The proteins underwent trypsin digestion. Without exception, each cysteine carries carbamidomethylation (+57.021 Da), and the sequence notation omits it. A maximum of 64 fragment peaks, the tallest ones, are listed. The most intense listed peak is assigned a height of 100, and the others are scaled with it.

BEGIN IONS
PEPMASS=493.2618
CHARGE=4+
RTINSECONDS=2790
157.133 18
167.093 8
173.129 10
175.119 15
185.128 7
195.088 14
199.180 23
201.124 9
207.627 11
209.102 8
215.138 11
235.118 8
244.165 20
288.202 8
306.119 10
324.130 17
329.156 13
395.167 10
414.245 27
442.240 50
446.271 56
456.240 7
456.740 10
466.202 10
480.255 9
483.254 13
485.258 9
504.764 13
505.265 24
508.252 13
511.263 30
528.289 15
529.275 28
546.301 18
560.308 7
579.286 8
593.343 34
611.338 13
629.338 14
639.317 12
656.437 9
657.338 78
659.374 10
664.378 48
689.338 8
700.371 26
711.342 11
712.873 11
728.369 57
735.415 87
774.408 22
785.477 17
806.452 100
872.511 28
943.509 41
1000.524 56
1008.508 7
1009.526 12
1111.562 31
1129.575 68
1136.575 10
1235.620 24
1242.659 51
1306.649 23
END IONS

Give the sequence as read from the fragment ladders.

Precursor neutral mass is 1969.018 Da (m/z 493.2618, charge state 4+).

From a start of water plus a proton (19.018), the y ions read from the C-terminal end:
y1 175.119: +156.101 = R
y2 288.202: +113.083 = L/I
y4 446.271: +158.069 = a gap, perhaps A + S, or G + T
y5 593.343: +147.072 = F
y6 664.378: +71.035 = A
y7 735.415: +71.037 = A
y8 806.452: +71.037 = A
y9 943.509: +137.057 = H
y10 1000.524: +57.015 = G
y11 1129.575: +129.051 = E
y12 1242.659: +113.084 = L/I
Subtract the last y ion from the whole peptide (MH+): 727.37 = a stretch that the mass alone does not identify

b series (read from the N-terminus; start 1.007, a proton):
b 329.156: +328.149 = a stretch that the mass alone does not identify
b 442.240: +113.084 = L/I
b 529.275: +87.035 = S
b 657.338: +128.063 = Q
b 728.369: +71.031 = A
b 1235.620: +507.251 = a stretch that the mass alone does not identify
b 1306.649: +71.029 = A

Sequence with mass gaps: [328.149 Da]LSQALEGHAAAF[158.069 Da]LR. L is written for L/I.

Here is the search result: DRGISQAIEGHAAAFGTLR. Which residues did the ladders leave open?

328.149: DRG, 328.150 by calculation
158.069: GT, 158.069 by calculation
The whole peptide comes to 1969.013 Da, against 1969.018 measured.

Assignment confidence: very strong, 99%
Annotation:
- y1, 175.119
- y2, 288.202
- y4, 446.271
- y5, 593.343
- y6, 664.378
- y7, 735.415
- y8, 806.452
- y9, 943.509
- y10, 1000.524
- y11, 1129.575
- y12, 1242.659
- b3, 329.156
- b4, 442.240
- b5, 529.275
- b6, 657.338
- b7, 728.369
- b12, 1235.620
- b13, 1306.649
- y11-H2O, 1111.562
- y14-NH3²⁺, 712.873
- b5-H2O, 511.263
- b6-H2O, 639.317
- b7-NH3, 711.342
- a4, 414.245
- a6, 629.338
- a7, 700.371
- internal-AI-CO, 157.133
- internal-GH-CO, 167.093
- internal-IS-CO, 173.129
- internal-AI, 185.128
- internal-GH, 195.088
- internal-IS, 201.124
- internal-HA, 209.102
- internal-TL, 215.138
- internal-EGH-H2O, 306.119
- internal-EGH, 324.130
- internal-EGHA, 395.167